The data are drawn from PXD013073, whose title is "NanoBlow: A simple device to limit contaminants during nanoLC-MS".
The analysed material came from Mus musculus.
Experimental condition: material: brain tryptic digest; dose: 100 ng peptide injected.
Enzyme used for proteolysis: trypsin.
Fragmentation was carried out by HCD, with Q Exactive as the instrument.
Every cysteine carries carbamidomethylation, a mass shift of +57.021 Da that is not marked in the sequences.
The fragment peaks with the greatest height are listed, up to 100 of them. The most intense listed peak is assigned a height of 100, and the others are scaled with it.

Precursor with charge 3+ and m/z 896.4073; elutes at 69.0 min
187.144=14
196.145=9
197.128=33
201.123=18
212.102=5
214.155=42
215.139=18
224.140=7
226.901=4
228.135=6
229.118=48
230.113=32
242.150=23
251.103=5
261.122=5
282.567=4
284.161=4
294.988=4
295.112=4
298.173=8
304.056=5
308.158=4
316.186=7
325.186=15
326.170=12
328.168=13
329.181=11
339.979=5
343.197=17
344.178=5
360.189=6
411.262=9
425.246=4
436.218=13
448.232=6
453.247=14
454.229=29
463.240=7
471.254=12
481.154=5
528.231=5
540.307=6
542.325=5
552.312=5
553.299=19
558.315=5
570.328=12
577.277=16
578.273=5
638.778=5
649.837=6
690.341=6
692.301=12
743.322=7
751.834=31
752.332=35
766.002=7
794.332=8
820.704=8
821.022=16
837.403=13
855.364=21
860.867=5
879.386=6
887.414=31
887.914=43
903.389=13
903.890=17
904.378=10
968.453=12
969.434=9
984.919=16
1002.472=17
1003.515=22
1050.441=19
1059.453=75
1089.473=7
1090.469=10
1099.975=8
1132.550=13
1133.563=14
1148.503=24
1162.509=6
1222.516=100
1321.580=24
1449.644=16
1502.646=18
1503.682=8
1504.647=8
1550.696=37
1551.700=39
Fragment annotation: 690.341 = y5, 837.403 = y6, 968.453 = y7, 1162.509 = y9, 638.778 = y10++, 1502.646 = y12, 751.834 = y12++, 903.389 = y15++, 984.919 = y16++, 1050.441 = y17++, 1099.975 = y18++, 1148.503 = y19++, 766.002 = y19+++, 229.118 = b2, 969.434 = b8, 743.322 = y12-NH3++, 201.123 = a2, 752.332 = y12++ isotope, 903.890 = y15++ isotope
Best candidate: VEYPVMYSTDPENGHMFNCIQR
Confidence: strong
Alternatives: none in contention
Modified residues: only the fixed ones | Calculated monoisotopic mass: 2686.1614 Da | Precursor error: +14.4 ppm | Bond coverage: 13 of 21 | Organism: Mus musculus